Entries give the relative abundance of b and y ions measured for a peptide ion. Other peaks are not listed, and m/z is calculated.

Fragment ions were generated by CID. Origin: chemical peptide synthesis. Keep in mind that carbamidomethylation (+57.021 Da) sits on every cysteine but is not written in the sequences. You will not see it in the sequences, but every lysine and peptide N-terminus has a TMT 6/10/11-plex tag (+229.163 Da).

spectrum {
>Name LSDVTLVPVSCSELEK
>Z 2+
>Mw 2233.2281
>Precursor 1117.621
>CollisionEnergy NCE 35
# mz|I|Annotation
376.276|0.10|y1
430.286|0.03|b2
505.318|0.03|y2
545.313|0.37|b3
618.402|0.06|y3
644.382|0.07|b4
745.429|0.12|b5
747.445|0.02|y4
834.477|0.03|y5
858.513|0.37|b6
946.498|0.01|y15^2+
957.582|0.77|b7
994.508|0.05|y6
1054.635|0.03|b8
1081.540|0.09|y7
1153.703|0.04|b9
1240.735|0.02|b10
1277.661|1.00|y9
1376.729|0.15|y10
1400.766|0.01|b11
1489.813|0.07|y11
1590.861|0.06|y12
1616.840|0.03|b13
1689.929|0.21|y13
1729.924|0.01|b14
1804.956|0.01|y14
1858.967|0.04|b15
1891.988|0.02|y15
}

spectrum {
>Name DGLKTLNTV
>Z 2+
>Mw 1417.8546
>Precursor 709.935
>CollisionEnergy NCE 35
# mz|I|Annotation
345.197|0.27|b1
402.219|0.04|b2
436.784|0.16|b4^2+
487.308|0.24|b5^2+
515.303|0.08|b3
543.850|0.43|b6^2+
600.871|1.00|b7^2+
651.395|0.73|b8^2+
872.561|0.07|b4
904.567|0.10|y6
973.608|0.02|b5
1017.651|0.02|y7
1074.672|0.32|y8
1086.692|0.05|b6
1200.735|0.02|b7
}

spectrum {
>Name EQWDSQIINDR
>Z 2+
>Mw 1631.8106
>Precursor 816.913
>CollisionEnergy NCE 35
# mz|I|Annotation
359.213|0.13|b1
404.189|0.03|y3
487.271|0.15|b2
517.273|0.06|y4
630.357|0.05|y5
673.351|0.08|b3
758.416|0.03|y6
788.378|1.00|b4
845.448|0.99|y7
875.410|0.05|b5
960.474|0.12|y8
1003.468|0.21|b6
1116.552|0.22|b7
1146.554|0.13|y9
1229.636|0.13|b8
1274.612|0.11|y10
1343.679|0.04|b9
1458.706|0.26|b10
}

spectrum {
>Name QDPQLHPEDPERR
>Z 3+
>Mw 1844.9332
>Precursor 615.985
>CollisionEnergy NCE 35
# mz|I|Annotation
175.119|0.01|y1
279.161|0.09|y4^2+
331.220|0.05|y2
336.675|0.01|y5^2+
358.229|0.02|b1
401.196|0.02|y6^2+
449.723|0.06|y7^2+
473.256|0.58|b2
474.759|0.14|b6^2+
518.252|0.02|y8^2+
557.315|0.23|y4
587.806|0.04|b8^2+
645.320|0.34|b9^2+
672.342|0.02|y5
687.350|1.00|y11^2+
698.367|0.03|b4
744.863|0.01|y12^2+
758.367|0.15|b11^2+
811.451|0.07|b5
836.418|0.15|b12^2+
898.438|0.05|y7
948.510|0.04|b6
1289.632|0.04|b9
}